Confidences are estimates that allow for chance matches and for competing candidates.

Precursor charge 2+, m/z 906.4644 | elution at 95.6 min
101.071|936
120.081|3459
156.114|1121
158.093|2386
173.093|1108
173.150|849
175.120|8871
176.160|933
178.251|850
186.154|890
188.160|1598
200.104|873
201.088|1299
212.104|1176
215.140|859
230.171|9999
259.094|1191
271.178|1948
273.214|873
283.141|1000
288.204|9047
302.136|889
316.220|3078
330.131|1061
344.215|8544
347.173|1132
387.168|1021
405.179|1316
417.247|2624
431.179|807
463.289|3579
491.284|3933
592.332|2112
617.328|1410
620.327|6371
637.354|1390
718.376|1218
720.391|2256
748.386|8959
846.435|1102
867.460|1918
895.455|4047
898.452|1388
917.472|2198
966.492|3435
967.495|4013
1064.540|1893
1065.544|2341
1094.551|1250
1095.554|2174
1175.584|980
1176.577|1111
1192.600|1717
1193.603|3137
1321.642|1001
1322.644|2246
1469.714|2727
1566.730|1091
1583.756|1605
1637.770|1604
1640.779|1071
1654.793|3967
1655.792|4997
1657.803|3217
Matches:
#1 (tmt)-NFEQFAQTAEEIR - secure, 99%
Mods: a TMT 6/10/11-plex tag on the N-terminus | Elemental formula: C77[13C]4H123N20[15N]O26 | Theoretical neutral mass: 1810.9053 Da | Precursor mass error: +5.0 ppm | Explained intensity: 74% | Bonds covered: 11 of 12 | Protein: Phosphoenolpyruvate carboxykinase (ATP) (pckA, B8FZX0) | Organism: Desulfitobacterium hafniense | Measured neutral mass: 1810.914 Da | Residues whose order the peaks leave open: A9-E10
Peak labels:
101.071|936 <imm(Q)>
120.081|3459 <imm(F)>
156.114|1121 <?>
158.093|2386 <y1-NH3>
173.093|1108 <TA internal>
173.150|849 <?>
175.120|8871 <y1>
176.160|933 <?>
178.251|850 <?>
186.154|890 <?>
188.160|1598 <?>
200.104|873 <AQ internal>
201.088|1299 <AE internal>
212.104|1176 <?>
215.140|859 <?>
230.171|9999 <tag ion>
259.094|1191 <EE internal>
271.178|1948 <y2-NH3>
273.214|873 <?>
283.141|1000 <?>
288.204|9047 <y2>
302.136|889 <TAE internal>
316.220|3078 <a1>
330.131|1061 <AEE internal>
344.215|8544 <b1>
347.173|1132 <QFA internal>
387.168|1021 <FEQ-H2O internal>
405.179|1316 <FEQ internal>
417.247|2624 <y3>
431.179|807 <TAEE internal>
463.289|3579 <a2>
491.284|3933 <b2>
592.332|2112 <a3>
617.328|1410 <y5>
620.327|6371 <b3>
637.354|1390 <?>
718.376|1218 <y6>
720.391|2256 <a4>
748.386|8959 <b4>
846.435|1102 <y7>
867.460|1918 <a5>
895.455|4047 <b5>
898.452|1388 <?>
917.472|2198 <y8>
966.492|3435 <b6>
967.495|4013 <b6 M+1>
1064.540|1893 <y9>
1065.544|2341 <y9 M+1>
1094.551|1250 <b7>
1095.554|2174 <?>
1175.584|980 <y10-NH3>
1176.577|1111 <?>
1192.600|1717 <y10>
1193.603|3137 <?>
1321.642|1001 <y11>
1322.644|2246 <?>
1469.714|2727 <?>
1566.730|1091 <?>
1583.756|1605 <?>
1637.770|1604 <?>
1640.779|1071 <?>
1654.793|3967 <?>
1655.792|4997 <?>
1657.803|3217 <?>

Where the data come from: Sample species: Desulfitobacterium hafniense DCB-2. Recorded for this sample: strain: DCB-2; material: cells; extract: OFF-Gel peptide fraction; fraction: 01. Protein digestion was performed with trypsin. MS/MS on Orbitrap Fusion Lumos, fragmentation by HCD.